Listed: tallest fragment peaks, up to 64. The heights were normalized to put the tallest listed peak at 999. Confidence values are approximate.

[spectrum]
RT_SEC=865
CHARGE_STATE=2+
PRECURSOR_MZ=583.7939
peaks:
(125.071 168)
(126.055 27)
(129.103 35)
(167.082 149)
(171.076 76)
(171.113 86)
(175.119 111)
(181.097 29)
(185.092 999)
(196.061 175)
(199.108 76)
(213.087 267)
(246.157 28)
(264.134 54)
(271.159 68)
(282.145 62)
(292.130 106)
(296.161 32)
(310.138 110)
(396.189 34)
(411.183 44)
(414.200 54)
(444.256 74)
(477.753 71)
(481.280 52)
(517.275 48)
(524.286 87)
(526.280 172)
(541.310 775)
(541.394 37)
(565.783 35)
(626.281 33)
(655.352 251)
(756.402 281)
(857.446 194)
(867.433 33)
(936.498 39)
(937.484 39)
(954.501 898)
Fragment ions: 175.119 y1 +R | 246.157 y2 +A | 444.256 y4 +PT | 541.310 y5 +P | 271.159 y5^2 | 655.352 y6 +N | 756.402 y7 +T | 857.446 y8 +T | 954.501 y9 +P | 477.753 y9^2 | 526.280 y10^2 +P | 213.087 b2 +DP | 310.138 b3 +P | 411.183 b4 +T | 626.281 b6 +TN | 524.286 y5-17 | 936.498 y9-18 | 937.484 y9-17 | 517.275 y10-18^2 | 292.130 b3-18 | 185.092 a2 | 282.145 a3 | 171.113 internal PT-28 | 181.097 internal PT-18 | 199.108 internal PT | 296.161 internal PPT | 414.200 internal PTTN
Match: DPPTTNPPTAR (confidence 0.99)
Modified residues: none; Formula: C49H79N15O18; Share of listed intensity explained: 85%; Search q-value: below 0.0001; Organism: Mus musculus; Observed mass: 1165.573 Da; Order not shown by the fragments: P8-T9

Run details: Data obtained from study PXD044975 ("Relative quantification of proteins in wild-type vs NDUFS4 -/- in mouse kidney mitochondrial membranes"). Species: Mus musculus. Conditions of this sample: material: kidney mitochondrial membranes; genotype: wild type; health: healthy; time: age 4-5 weeks. The proteins were cleaved with trypsin. Acquisition details: instrument Q Exactive HF, fragmentation HCD.